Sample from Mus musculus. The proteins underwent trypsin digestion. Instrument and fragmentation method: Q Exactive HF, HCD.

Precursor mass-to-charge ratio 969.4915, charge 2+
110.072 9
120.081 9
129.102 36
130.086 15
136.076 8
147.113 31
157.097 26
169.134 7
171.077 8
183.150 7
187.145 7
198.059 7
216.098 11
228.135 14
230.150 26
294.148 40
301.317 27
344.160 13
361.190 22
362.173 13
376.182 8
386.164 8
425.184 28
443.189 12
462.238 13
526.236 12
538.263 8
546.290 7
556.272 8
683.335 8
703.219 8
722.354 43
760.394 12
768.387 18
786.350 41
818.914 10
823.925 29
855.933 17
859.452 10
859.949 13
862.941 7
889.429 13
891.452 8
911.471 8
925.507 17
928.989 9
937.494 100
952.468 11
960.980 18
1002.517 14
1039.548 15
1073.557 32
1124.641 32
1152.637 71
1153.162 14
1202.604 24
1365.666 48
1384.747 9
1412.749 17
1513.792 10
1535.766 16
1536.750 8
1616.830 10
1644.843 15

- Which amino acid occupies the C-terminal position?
  Residue: lysine (K).

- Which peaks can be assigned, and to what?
  129.102 a2
130.086 y1-NH3
136.076 imm. Y
147.113 y1
157.097 b2
228.135 b3
230.150 y2-CH4SO
294.148 y2
344.160 int(PYT-H2O)
361.190 y3-CH4SO
362.173 int(PYT)
425.184 y3
462.238 y4-CH4SO
526.236 y4
722.354 y6-CH4SO
786.350 y6
823.925 y13-CH4SO 2+
855.933 y13 2+
859.452 y14-CH4SO 2+
859.949 y14-CH4SO 2+ iso1
891.452 y14 2+
937.494 precursor-CH4SO 2+
960.980 precursor-NH3 2+
1039.548 b9
1124.641 a10
1152.637 b10
1384.747 a12
1412.749 b12
1513.792 b13
1644.843 b14

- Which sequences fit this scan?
  1. GVAPLWMRQIPYTMM[Oxidation]K	confident

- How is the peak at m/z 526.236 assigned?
  m/z 526.236 is labelled y4, which refers to the last 4 residues (TMMK), charge 1+.

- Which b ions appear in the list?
  b2, b3, b9, b10, b12, b13 and b14.

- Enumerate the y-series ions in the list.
  y1, y2, y3, y4, y6, y13 and y14.

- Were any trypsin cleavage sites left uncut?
  Number missed: 1, directly after R8.